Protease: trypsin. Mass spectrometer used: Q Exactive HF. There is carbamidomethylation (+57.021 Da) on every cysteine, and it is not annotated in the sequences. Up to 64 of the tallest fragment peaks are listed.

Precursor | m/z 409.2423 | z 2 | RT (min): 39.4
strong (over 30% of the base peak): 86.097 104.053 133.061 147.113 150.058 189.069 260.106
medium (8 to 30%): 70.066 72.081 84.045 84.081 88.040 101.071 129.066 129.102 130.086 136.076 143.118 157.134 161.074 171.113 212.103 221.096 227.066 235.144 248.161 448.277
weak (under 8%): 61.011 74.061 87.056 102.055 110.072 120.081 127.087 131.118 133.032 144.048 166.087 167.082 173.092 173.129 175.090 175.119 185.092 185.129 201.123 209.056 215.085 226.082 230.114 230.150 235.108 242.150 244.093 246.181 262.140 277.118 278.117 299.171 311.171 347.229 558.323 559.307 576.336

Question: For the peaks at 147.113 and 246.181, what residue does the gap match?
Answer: The gap is 99.068, which matches valine (V), residue mass 99.068.

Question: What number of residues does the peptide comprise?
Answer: Length: 8 residues.

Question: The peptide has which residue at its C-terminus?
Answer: Lysine (K).

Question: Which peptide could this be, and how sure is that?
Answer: GAITTQVK
Conf.: 0.95

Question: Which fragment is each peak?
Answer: 72.081 immonium V | 74.061 immonium T | 84.045 immonium Q-17 | 84.081 immonium K-17 | 86.097 immonium L/I | 101.071 a2 | 129.066 b2 | 129.102 y1-18 | 130.086 y1-17 | 147.113 y1 | 242.150 b3 | 246.181 y2 | 558.323 y5-18 | 559.307 y5-17 | 576.336 y5

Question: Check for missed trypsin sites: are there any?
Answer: Zero.

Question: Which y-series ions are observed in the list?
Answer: y1, y2 and y5.

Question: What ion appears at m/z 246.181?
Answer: Peak at m/z 246.181, assigned y2: the last 2 residues (VK), charge 1+.

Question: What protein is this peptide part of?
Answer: Molybdenum cofactor biosynthesis protein B (moaB, A0A8G2I0E0), residues 59 to 66.